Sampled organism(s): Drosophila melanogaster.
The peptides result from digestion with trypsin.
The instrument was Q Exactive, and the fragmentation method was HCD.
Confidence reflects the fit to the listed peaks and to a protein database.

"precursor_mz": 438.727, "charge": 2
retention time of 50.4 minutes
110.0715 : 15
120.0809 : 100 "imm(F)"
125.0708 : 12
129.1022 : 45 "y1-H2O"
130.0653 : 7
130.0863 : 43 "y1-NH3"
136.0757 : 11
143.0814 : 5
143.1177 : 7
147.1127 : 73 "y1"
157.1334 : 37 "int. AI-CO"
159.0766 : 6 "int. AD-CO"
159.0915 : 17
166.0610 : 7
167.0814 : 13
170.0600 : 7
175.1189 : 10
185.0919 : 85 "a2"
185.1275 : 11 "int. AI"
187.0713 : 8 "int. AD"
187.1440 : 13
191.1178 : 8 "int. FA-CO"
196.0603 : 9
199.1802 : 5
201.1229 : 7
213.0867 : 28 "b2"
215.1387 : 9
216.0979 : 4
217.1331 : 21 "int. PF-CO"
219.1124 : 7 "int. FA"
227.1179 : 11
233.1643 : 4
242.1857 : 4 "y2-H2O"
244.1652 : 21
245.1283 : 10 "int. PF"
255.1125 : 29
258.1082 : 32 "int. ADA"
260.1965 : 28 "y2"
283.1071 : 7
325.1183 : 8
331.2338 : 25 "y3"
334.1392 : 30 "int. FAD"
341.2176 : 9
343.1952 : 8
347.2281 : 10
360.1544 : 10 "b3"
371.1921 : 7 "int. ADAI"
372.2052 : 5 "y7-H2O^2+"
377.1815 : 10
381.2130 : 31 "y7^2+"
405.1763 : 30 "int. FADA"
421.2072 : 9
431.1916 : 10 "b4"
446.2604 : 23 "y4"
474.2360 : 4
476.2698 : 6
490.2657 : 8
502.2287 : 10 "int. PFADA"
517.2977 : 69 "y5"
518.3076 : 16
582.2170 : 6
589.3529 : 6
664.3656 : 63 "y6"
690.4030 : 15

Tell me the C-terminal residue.
Lysine, symbol K.

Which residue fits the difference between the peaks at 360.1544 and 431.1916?
Gap 71.0372: alanine (A), residue mass 71.0371.

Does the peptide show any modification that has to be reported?
No, there is none to report.

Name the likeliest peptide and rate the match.
1) DPFADAIK	confident

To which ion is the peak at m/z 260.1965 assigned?
m/z 260.1965 is due to y2, that is, the last 2 residues (IK), charge 1+.